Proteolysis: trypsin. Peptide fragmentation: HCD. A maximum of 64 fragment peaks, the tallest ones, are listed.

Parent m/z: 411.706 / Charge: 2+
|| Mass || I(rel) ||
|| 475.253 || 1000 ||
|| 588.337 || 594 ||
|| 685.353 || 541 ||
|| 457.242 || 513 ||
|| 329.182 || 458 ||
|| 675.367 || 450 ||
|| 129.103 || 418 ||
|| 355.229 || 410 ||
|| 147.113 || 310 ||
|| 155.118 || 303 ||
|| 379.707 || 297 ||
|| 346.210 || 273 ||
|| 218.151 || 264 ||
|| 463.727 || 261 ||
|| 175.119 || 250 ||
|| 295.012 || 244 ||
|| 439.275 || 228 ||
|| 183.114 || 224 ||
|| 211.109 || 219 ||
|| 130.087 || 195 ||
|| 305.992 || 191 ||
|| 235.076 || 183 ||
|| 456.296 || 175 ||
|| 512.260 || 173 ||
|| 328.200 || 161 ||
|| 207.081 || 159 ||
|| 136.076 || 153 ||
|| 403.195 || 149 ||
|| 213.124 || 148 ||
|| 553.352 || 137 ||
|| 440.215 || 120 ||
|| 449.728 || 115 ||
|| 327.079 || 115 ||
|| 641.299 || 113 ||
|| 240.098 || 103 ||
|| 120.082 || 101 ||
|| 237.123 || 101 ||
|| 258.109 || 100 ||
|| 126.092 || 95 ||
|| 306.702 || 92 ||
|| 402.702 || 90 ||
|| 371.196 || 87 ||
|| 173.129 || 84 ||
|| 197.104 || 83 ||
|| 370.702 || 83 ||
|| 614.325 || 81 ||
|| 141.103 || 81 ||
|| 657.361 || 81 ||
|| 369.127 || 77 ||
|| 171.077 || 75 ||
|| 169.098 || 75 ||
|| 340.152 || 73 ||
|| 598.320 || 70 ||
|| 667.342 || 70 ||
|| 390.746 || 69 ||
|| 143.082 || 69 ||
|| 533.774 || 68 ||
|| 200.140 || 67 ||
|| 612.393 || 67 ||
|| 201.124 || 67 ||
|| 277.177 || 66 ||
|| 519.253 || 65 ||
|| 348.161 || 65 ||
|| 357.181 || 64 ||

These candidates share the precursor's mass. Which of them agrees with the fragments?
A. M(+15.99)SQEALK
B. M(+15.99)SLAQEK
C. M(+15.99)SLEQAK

Answer C: M(+15.99)SLEQAK. Looking at matched b and y ions, we get 4 for A, 6 for B and 8 for C.

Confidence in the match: 99%
Explained peaks: 147.113 y(1); 218.151 y(2); 346.210 y(3); 475.253 y(4); 588.337 y(5); 675.367 y(6); 235.076 b(2); 348.161 b(3); 129.103 y(1)-H2O; 130.087 y(1)-NH3; 200.140 y(2)-H2O; 201.124 y(2)-NH3; 328.200 y(3)-H2O; 329.182 y(3)-NH3; 457.242 y(4)-H2O; 657.361 y(6)-H2O; 171.077 b(2)-CH4SO; 207.081 a(2); 379.707 prec-CH4SO++; 402.702 prec-H2O++; 403.195 prec-NH3++; 240.098 int. EQ-H2O; 258.109 int. EQ; 371.196 int. LEQ